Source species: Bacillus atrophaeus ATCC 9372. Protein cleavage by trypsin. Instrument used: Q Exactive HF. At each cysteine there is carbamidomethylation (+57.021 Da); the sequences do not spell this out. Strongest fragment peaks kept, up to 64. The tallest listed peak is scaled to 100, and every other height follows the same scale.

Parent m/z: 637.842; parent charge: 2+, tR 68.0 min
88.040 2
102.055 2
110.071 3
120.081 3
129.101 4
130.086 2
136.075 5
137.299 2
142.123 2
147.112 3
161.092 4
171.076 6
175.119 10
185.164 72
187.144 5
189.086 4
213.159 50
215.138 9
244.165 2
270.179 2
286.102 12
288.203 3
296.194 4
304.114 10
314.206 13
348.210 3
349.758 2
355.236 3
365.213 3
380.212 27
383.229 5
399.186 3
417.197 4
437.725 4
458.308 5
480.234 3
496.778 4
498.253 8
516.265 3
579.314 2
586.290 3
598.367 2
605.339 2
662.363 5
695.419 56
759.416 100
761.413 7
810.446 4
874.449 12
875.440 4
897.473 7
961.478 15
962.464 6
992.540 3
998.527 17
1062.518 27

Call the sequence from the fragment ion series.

The precursor ion at m/z 637.842 carries charge 2+, so its neutral mass is 1273.669 Da.

y ladder, read from the C-terminal end, beginning with water plus a proton (19.018):
y1 175.119: +156.101 = R
y2 288.203: +113.084 = L/I
y4 458.308: +170.105 = possibly A + V, or G + L/I
y5 605.339: +147.031 = M(+15.99)
y6 662.363: +57.024 = G
y7 759.416: +97.053 = P
y8 874.449: +115.033 = D
y9 961.478: +87.029 = S
y10 1062.518: +101.040 = T
Last y ion to whole peptide (MH+): 212.16 = possibly L/I + V

b ions read from the N-terminal end; the starting point is a proton (1.007):
b2 213.159: +212.152 = possibly L/I + V
b3 314.206: +101.047 = T
b5 516.265: +202.059 = possibly A + M, or D + S

Sequence with mass gaps: (212.152 Da)TSDPGM[Oxidation](170.105 Da)LR. Any L could be I.

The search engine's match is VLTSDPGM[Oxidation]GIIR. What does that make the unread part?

VL accounts for the 212.152 gap (calc. 212.152).
GI accounts for the 170.105 gap (calc. 170.106).
The peptide's calculated mass is 1273.670 Da.

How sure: 99%
Ions assigned: 88.040 = imm. D | 161.092 = int TS-CO | 171.076 = int TS-H2O | 175.119 = y1 | 185.164 = a2 | 187.144 = int LT-CO | 189.086 = int TS | 213.159 = b2 | 215.138 = int LT | 286.102 = int TSD-H2O | 288.203 = y2 | 296.194 = b3-H2O | 304.114 = int TSD | 314.206 = b3 | 348.210 = y7-CH4SO++ | 380.212 = y7++ | 383.229 = b4-H2O | 417.197 = int LTSD | 437.725 = y8++ | 458.308 = y4 | 498.253 = b5-H2O | 516.265 = b5 | 598.367 = y6-CH4SO | 605.339 = y5 | 662.363 = y6 | 695.419 = y7-CH4SO | 759.416 = y7 | 810.446 = y8-CH4SO | 874.449 = y8 | 897.473 = y9-CH4SO | 961.478 = y9 | 998.527 = y10-CH4SO | 1062.518 = y10